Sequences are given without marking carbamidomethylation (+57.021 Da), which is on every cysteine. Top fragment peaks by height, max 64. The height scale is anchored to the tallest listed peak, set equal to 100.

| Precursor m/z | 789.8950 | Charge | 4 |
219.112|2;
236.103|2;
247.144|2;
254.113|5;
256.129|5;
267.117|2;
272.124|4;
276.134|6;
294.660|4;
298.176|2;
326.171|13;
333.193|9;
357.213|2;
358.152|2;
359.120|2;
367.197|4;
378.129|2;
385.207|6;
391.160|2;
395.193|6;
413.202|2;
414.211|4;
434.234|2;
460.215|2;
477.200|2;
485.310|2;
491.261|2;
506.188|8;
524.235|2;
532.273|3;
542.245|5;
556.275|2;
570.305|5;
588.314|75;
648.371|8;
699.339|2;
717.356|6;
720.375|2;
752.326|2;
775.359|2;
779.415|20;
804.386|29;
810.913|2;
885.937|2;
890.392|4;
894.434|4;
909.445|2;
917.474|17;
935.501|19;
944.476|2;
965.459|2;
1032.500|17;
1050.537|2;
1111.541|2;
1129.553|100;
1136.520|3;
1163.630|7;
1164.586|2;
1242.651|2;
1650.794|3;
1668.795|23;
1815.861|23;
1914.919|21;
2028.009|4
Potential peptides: {"KKEVYMPSSIFQDDFVIPDISEPGTWK": 0.99}
Calculated mass: 3155.5525 Da
Mass error: -0.5 ppm
Share of listed intensity explained: 84%
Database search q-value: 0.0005
Order not shown by the fragments: K1-V4, P7-S9, I10-D14, W26-K27
Matched peaks: 247.144 [internal FV]; 254.113 [internal PSS-H2O]; 256.129 [internal PGT]; 272.124 [internal PSS]; 276.134 [internal FQ]; 294.660 [y5^2+]; 326.171 [internal IPD]; 333.193 [y2]; 357.213 [internal KEV]; 359.120 [internal QDD]; 378.129 [internal DDF]; 385.207 [internal PSSI]; 391.160 [internal FQD]; 413.202 [internal PDIS]; 434.234 [y3]; 477.200 [internal DDFV]; 485.310 [b4]; 491.261 [y4]; 506.188 [internal FQDD]; 532.273 [internal PSSIF]; 542.245 [internal PDISE]; 556.275 [y10-H2O^2+]; 570.305 [y5-H2O]; 588.314 [y5]; 648.371 [b5]; 699.339 [y6-H2O]; 717.356 [y6]; 779.415 [b6]; 804.386 [y7]; 917.474 [y8]; 1032.500 [y9]; 1050.537 [b9]; 1111.541 [y10-H2O]; 1129.553 [y10]; 1242.651 [y11]; 1650.794 [b14-H2O]; 1668.795 [b14]; 1815.861 [b15]; 1914.919 [b16]; 2028.009 [b17]

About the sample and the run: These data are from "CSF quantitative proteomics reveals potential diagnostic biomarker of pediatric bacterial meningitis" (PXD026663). Organism: Homo sapiens. Conditions of this sample: material: cerebrospinal fluid. Digested with trypsin. Instrument: Q Exactive. Note that fragments of known charge are reported as if singly charged.